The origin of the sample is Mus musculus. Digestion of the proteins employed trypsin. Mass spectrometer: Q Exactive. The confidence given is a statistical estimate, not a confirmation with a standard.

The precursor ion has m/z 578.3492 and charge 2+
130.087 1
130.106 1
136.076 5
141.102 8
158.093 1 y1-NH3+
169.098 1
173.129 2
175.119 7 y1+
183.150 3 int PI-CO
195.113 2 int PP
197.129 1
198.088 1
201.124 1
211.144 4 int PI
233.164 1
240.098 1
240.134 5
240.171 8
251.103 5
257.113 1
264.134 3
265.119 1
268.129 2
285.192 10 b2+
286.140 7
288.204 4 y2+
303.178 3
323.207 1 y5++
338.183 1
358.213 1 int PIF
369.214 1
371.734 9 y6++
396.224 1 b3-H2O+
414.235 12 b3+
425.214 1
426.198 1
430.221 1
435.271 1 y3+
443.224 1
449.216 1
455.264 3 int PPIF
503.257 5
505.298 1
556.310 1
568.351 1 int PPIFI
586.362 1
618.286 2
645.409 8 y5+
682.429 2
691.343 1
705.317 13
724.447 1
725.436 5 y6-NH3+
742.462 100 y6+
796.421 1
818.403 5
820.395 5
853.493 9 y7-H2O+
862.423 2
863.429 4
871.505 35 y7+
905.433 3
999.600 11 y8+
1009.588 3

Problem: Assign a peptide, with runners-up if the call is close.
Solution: [Carbamidomethyl]-VKEPPIFIR 90%

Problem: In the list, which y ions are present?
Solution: y1, y2, y3, y5, y6, y7 and y8.

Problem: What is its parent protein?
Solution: Titin (Ttn, A2ASS6), residues 5839 to 5847.

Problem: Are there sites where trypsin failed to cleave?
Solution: Missed after K2; count 1.

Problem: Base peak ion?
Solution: You are looking at y6+ at m/z 742.462, which corresponds to the last 6 residues (PPIFIR), charge 1+.